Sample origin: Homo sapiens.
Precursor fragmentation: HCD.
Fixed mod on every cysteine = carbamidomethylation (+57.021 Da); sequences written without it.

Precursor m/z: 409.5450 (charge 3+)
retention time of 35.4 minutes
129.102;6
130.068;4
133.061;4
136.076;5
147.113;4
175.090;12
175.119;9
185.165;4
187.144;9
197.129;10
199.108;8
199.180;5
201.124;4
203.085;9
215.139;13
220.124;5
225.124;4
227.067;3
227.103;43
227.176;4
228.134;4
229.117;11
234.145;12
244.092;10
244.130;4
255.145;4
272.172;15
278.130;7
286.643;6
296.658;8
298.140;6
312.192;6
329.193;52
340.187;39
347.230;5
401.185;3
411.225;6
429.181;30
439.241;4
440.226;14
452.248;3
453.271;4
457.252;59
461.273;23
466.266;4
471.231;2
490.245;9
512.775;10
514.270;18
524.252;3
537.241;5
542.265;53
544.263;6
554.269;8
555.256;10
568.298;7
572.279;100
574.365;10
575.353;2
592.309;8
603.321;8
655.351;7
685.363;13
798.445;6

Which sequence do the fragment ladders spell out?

The uncharged mass of the precursor at m/z 409.5450 (3+) is 1225.613 Da.

Here is the y series, read from the C-terminus and starting from water plus a proton (19.018):
y1 175.119: +156.101 = R
y2 272.172: +97.053 = P
y3 329.193: +57.021 = G
y4 457.252: +128.059 = Q
y5 572.279: +115.027 = D
y6 685.363: +113.084 = L/I
y7 798.445: +113.082 = L/I
MH+ - last y ion: 428.18 = an unresolved gap

For the b series, read from the N-terminus and start from a proton (1.007):
b2 203.085: +202.078 = perhaps A + M, or D + S, or T + T (order unknown)
b4 429.181: +226.096 = perhaps E + P (order unknown)
b5 542.265: +113.084 = L/I
b6 655.351: +113.086 = L/I

Combined: [gap 202.078][gap 226.096]LLDQGPR. These steps give only the mass of each gap. Mass does not tell L from I, so L stands for either.

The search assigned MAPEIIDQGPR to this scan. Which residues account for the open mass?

202.078 = MA (calculated 202.078)
226.096 = PE (calculated 226.095)
Its calculated mass is 1225.613 Da, and the precursor gives 1225.613.

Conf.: confident, 99%
What each peak is:
y1+	175.119
y2+	272.172
y3+	329.193
y4+	457.252
y5+	572.279
y5++	286.643
y6+	685.363
y7+	798.445
y9++	512.775
b2+	203.085
b4+	429.181
b5+	542.265
b6+	655.351
y2-NH3+	255.145
y4-H2O+	439.241
y4-NH3+	440.226
y5-H2O+	554.269
y5-NH3+	555.256
y5-NH3++	278.130
b5-H2O+	524.252
a2+	175.090
a4+	401.185
a5+	514.270
PE-CO internal	199.108
II-CO internal	199.180
ID-CO internal	201.124
PE internal	227.103
II internal	227.176
ID internal	229.117
DQ internal	244.092
APE internal	298.140
PEI internal	340.187
APEI internal	411.225
PEII internal	453.271
PEIID internal	568.298